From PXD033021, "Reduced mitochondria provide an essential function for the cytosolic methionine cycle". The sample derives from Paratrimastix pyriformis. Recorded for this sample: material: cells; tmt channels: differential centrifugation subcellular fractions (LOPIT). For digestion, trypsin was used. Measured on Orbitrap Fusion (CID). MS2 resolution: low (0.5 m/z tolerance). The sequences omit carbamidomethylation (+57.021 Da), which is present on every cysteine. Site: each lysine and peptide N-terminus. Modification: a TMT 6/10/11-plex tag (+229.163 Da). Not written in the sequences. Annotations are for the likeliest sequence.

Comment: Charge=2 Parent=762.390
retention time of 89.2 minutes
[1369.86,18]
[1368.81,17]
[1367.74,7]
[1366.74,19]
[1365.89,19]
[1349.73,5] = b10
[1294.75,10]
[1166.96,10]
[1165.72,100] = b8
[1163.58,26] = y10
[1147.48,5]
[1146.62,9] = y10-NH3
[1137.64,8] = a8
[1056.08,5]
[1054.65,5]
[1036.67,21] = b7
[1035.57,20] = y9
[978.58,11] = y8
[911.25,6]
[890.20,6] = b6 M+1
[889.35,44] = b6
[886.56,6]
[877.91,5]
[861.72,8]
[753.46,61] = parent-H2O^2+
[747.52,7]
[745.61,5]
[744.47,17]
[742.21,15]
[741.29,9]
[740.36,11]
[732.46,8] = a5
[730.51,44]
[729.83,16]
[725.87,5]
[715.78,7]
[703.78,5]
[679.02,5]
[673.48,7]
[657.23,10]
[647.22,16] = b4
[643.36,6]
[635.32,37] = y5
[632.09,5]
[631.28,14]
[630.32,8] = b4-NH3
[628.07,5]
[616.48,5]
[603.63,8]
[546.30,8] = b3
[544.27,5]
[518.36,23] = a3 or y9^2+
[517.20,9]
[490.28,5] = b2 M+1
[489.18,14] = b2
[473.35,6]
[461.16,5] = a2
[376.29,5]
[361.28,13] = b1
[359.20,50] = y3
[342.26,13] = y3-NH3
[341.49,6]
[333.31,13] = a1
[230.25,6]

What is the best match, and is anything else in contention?
1. MQGTIEFEPSR (99%)